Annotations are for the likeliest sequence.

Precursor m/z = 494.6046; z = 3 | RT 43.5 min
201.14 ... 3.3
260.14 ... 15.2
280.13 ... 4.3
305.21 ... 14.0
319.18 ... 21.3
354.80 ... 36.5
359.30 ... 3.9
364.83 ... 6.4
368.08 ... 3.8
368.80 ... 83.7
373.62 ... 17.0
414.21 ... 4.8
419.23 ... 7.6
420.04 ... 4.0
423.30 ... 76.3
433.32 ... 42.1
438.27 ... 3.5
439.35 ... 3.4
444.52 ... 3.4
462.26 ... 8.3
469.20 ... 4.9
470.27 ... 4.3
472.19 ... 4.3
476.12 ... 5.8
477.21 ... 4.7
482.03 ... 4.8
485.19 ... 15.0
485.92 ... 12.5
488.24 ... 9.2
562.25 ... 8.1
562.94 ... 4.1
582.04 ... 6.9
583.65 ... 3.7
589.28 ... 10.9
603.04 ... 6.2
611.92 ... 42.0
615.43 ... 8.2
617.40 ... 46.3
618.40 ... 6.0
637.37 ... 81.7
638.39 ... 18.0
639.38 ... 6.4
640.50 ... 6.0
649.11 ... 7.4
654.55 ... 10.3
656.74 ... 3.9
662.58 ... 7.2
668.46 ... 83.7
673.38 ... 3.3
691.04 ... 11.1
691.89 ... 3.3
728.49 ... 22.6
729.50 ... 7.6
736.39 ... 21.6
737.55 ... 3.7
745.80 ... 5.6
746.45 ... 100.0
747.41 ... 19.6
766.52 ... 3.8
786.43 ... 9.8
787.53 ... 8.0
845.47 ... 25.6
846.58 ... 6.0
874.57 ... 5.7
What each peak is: 260.14: y2 | 359.30: y3 | 488.24: y4 | 617.40: y5 | 746.45: y6 | 373.62: y6²⁺ | 845.47: y7 | 423.30: y7²⁺ | 280.13: b3 | 319.18: b6²⁺ | 736.39: b7 | 368.80: b7²⁺ | 433.32: b8²⁺ | 562.25: b10²⁺ | 611.92: b11²⁺ | 668.46: b12²⁺ | 462.26: a5 | 637.37: b6 or y11²⁺ | 618.40: y5 13C | 737.55: b7 13C | 747.41: y6 13C | 846.58: y7 13C
Best hit: AHAPIFVEEEVIK [99%]
Precursor mass error: -0.4 ppm; Bonds covered: 8 of 12; Precursor neutral mass: 1480.792 Da; Order not shown by the fragments: A1-A3, P4-F6

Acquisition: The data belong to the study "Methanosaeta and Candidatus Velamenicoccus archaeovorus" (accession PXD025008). Recorded for this sample: run type: fraction series; organism: Methanosaeta and Candidatus Velamenicoccus archaeovorus (enrichment culture); material: cells; medium: methanogenic medium with limonene as carbon source; fraction: gel slice 10. Digested with trypsin. How were the spectra acquired? On LTQ Orbitrap Velos, using CID. Fragments were measured at unit resolution, so match them within 0.5 m/z.